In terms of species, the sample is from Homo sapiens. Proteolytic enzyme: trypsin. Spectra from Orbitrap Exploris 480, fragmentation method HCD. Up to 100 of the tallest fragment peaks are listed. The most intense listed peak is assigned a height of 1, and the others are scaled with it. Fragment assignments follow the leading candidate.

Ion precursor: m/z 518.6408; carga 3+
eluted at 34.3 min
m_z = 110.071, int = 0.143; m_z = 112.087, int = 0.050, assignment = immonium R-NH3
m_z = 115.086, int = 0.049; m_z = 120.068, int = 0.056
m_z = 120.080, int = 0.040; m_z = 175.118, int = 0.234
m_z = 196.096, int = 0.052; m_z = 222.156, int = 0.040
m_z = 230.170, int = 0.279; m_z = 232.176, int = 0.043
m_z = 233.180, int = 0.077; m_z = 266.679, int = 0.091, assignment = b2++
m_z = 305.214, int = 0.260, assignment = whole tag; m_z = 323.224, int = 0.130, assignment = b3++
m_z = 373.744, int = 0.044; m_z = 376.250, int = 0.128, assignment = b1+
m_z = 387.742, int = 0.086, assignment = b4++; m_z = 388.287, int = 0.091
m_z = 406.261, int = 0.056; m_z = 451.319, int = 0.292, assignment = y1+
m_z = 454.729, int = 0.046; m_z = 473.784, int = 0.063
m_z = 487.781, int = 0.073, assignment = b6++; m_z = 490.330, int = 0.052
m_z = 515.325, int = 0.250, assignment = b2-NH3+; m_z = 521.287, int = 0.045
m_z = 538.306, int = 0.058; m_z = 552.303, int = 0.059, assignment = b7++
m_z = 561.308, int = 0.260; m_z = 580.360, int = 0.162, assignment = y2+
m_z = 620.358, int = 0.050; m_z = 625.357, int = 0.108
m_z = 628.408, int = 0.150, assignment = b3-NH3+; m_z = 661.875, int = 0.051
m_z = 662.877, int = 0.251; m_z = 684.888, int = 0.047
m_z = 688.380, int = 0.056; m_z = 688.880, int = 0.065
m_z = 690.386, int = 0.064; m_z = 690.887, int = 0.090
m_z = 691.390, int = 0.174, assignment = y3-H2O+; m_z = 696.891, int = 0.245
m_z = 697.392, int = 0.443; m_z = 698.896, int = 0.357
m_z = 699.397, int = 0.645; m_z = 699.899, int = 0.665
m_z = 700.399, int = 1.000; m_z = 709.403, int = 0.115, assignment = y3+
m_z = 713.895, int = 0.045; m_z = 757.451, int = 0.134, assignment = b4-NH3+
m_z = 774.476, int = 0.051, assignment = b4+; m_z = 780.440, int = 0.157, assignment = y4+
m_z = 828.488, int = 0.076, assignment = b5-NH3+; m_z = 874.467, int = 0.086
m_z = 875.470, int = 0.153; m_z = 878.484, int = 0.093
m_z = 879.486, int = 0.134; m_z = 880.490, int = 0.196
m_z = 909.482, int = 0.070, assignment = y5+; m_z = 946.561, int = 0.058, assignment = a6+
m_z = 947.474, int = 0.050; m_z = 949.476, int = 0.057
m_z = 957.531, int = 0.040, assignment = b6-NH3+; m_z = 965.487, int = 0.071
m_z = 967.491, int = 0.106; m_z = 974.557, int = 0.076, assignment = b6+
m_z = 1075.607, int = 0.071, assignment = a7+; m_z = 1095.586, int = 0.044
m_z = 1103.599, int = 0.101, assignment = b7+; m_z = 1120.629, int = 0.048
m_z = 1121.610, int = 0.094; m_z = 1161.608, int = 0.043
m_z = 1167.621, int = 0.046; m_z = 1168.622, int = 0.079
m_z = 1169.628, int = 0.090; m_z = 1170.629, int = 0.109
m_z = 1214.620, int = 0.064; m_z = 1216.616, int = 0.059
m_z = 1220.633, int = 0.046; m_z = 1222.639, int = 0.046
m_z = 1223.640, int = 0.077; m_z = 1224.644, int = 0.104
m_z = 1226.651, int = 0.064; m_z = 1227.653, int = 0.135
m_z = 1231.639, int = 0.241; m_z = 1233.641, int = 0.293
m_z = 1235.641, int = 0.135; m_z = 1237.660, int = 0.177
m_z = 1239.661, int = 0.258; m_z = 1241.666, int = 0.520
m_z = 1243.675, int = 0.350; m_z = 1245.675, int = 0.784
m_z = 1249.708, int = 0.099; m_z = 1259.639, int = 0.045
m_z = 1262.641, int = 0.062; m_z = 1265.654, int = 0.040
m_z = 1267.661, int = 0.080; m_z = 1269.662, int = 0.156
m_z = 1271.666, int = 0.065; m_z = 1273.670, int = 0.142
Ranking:
#1 (+304.21)-ARIEAEEK(+304.21) (0.99)
Mass error: -4.1 ppm; Explained intensity: 20%; Cleavages seen: 7 of 7; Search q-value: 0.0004; Measured neutral mass: 1552.901 Da; Order taken from the database: none